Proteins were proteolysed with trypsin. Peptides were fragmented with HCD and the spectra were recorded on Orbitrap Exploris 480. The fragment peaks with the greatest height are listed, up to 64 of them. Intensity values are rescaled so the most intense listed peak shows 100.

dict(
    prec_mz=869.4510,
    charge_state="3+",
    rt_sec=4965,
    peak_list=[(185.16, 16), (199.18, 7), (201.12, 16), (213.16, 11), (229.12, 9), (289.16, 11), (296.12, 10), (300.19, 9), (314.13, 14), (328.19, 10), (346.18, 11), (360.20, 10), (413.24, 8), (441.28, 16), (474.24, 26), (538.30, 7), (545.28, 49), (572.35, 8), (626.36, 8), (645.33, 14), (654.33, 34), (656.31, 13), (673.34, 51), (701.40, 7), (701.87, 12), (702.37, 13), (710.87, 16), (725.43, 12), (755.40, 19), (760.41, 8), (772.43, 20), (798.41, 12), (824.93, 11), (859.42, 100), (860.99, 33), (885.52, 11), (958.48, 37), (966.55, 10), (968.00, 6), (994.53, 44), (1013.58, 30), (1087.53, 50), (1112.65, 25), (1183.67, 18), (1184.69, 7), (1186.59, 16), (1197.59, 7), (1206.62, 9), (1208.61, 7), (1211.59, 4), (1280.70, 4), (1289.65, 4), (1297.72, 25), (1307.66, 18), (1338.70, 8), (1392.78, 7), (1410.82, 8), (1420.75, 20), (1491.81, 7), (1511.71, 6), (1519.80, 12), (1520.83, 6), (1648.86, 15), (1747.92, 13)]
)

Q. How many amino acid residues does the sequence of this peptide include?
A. It has 24 residues.

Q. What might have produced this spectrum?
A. VLDENARPVPDTLVEVWQANAGGR, near certain, 99%

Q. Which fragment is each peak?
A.
m/z 859.42: y_8
m/z 673.34: y_7
m/z 1087.53: y_10
m/z 545.28: y_6
m/z 994.53: b_9
m/z 958.48: y_9
m/z 654.33: b_12²⁺
m/z 474.24: y_5
m/z 1420.75: b_13
m/z 1307.66: b_12
m/z 710.87: b_13²⁺
m/z 201.12: int LD-CO
m/z 1186.59: y_11
m/z 185.16: a_2
m/z 1648.86: b_15
m/z 645.33: b_12-H2O²⁺
m/z 314.13: int PDT
m/z 1747.92: b_16
m/z 702.37: b_13-H2O²⁺ isotope
m/z 656.31: y_7-NH3
m/z 1519.80: b_14
m/z 798.41: b_7
m/z 701.87: b_13-H2O²⁺
m/z 824.93: b_15²⁺
m/z 289.16: y_3
m/z 213.16: b_2
m/z 296.12: int PDT-H2O
m/z 360.20: y_4
m/z 229.12: int LD
m/z 1206.62: b_11
m/z 300.19: a_3
m/z 760.41: b_14²⁺
m/z 1197.59: y_22²⁺
m/z 1491.81: a_14
m/z 1289.65: b_12-H2O

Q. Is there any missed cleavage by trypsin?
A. None present.

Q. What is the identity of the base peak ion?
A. The peak at m/z 859.42 belongs to y_8, i.e. the last 8 residues (WQANAGGR), charge 1+.

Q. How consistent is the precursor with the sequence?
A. The theoretical m/z is 869.4489, which gives an error of +2.4 ppm.

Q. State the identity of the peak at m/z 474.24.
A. m/z 474.24, ion y_5, the last 5 residues (NAGGR), charge 1+.